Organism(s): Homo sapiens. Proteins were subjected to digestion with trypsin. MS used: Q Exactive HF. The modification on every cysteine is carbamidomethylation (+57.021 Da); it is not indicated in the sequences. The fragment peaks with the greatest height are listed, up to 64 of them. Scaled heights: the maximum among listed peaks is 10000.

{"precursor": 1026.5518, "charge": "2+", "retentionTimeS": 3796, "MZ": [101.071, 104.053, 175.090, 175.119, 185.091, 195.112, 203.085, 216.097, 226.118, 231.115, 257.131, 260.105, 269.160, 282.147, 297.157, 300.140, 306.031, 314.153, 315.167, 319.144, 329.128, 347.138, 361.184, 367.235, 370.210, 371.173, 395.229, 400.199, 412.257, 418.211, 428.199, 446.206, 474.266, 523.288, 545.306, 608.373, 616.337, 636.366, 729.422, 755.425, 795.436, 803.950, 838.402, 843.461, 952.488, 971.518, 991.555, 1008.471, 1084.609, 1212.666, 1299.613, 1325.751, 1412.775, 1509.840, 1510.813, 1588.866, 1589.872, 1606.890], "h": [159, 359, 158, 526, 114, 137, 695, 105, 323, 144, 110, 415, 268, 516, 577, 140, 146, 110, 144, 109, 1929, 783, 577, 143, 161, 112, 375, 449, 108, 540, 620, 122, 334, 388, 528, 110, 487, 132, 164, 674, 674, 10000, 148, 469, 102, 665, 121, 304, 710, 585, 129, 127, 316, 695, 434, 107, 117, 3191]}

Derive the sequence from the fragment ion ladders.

Given a precursor m/z of 1026.5518 and a charge of 2+, the neutral mass equals 2051.089 Da.

y series from the C-terminal end, starting value H2O + H+ (19.018):
y1 175.119: +156.101 = R
y? 361.184: +186.065 = a gap that may be W, or A + D, or E + G (this step gives no order)
y? 474.266: +113.082 = L/I
y? 545.306: +71.040 = A
y? 616.337: +71.031 = A
y? 729.422: +113.085 = L/I
y? 843.461: +114.039 = N
y? 971.518: +128.057 = Q
y? 1084.609: +113.091 = L/I
y? 1212.666: +128.057 = Q
y? 1325.751: +113.085 = L/I
y? 1412.775: +87.024 = S
y? 1509.840: +97.065 = P
y? 1606.890: +97.050 = P
From the last y ion up to MH+: 445.21 = unidentified residues

b series, N-terminal end first, starting from the mass of a proton (1.007):
b2 203.085: +202.078 = a gap that may be A + M, or D + S, or T + T (this step gives no order)
b3 260.105: +57.020 = G
b4 347.138: +87.033 = S
b5 446.206: +99.068 = V

Sequence with mass gaps: (202.078 Da)GSVPPSLQLQNLAAL(186.065 Da)R. Read L as L or I.

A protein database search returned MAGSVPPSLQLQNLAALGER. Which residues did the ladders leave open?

MA weighs 202.078, for the gap of 202.078.
GE weighs 186.064, for the gap of 186.065.
Its calculated mass is 2051.083 Da, and the precursor gives 2051.089.

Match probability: 0.99
What each peak is:
| m/z | ion |
|---|---|
| 803.950 | y15^2+ |
| 1606.890 | y15 |
| 329.128 | b4-H2O |
| 347.138 | b4 |
| 1084.609 | y10 |
| 203.085 | b2 |
| 1509.840 | y14 |
| 795.436 | y15-NH3^2+ |
| 755.425 | y14^2+ |
| 971.518 | y9 |
| 428.199 | b5-H2O |
| 1212.666 | y11 |
| 361.184 | y3 |
| 418.211 | a5 |
| 545.306 | y5 |
| 175.119 | y1 |
| 616.337 | y6 |
| 843.461 | y8 |
| 260.105 | b3 |
| 523.288 | int(PPSLQ) |
| 395.229 | int(PPSL) |
| 104.053 | imm. M |
| 474.266 | y4 |
| 1412.775 | y13 |
| 729.422 | y7 |
| 370.210 | int(QLQ) |
| 101.071 | imm. Q |
| 175.090 | a2 |
| 315.167 | int(AGSV) |
| 195.112 | int(PP) |
| 636.366 | int(PPSLQL) |
| 1325.751 | y12 |
| 446.206 | b5 |
| 1589.872 | y15-NH3 |
| 185.091 | int(PS) |
| 319.144 | a4 |
| 1588.866 | y15-H2O |
| 216.097 | int(AGS) |